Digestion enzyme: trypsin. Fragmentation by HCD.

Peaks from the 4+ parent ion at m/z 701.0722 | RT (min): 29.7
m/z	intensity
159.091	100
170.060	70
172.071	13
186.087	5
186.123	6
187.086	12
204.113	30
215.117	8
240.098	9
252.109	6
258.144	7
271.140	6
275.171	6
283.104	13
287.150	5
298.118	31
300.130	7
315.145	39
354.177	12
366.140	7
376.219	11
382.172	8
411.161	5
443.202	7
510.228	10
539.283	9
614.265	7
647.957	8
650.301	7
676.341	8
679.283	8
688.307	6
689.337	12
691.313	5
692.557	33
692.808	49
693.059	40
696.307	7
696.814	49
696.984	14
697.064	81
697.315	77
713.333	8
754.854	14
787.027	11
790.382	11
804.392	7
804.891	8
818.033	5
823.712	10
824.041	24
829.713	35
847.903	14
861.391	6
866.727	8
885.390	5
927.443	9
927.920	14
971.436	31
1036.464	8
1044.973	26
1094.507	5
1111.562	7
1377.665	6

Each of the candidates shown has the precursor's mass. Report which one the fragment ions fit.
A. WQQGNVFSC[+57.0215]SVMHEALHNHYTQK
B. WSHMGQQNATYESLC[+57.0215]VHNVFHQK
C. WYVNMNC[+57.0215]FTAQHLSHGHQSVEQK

A. Matched fragment ions of the b and y series: 24 for A, 2 for B and 2 for C.

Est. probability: 0.99
Ion assignments:
m/z 159.091: immonium W
m/z 172.071: internal GN
m/z 186.087: internal QG
m/z 252.109: internal HN
m/z 258.144: y2-NH3
m/z 271.140: internal GNV
m/z 275.171: y2
m/z 287.150: a2
m/z 298.118: b2-NH3
m/z 300.130: internal QGN
m/z 315.145: b2
m/z 376.219: y3
m/z 443.202: b3
m/z 539.283: y4
m/z 614.265: b5
m/z 647.957: y16^3
m/z 676.341: y5
m/z 689.337: y11^2
m/z 696.307: b6-NH3
m/z 696.814: precursor-NH3^4
m/z 696.984: y17^3
m/z 697.064: precursor-NH3^4+i
m/z 697.315: precursor-NH3^4+2i
m/z 713.333: b6
m/z 754.854: y12^2
m/z 787.027: y20^3
m/z 790.382: y6
m/z 804.392: y13^2
m/z 804.891: y13^2+i
m/z 829.713: y21^3
m/z 847.903: y14^2
m/z 927.443: y7
m/z 927.920: y15^2
m/z 971.436: y16^2
m/z 1036.464: y17-NH3^2
m/z 1044.973: y17^2
m/z 1094.507: y18^2
m/z 1111.562: y9
m/z 1377.665: y11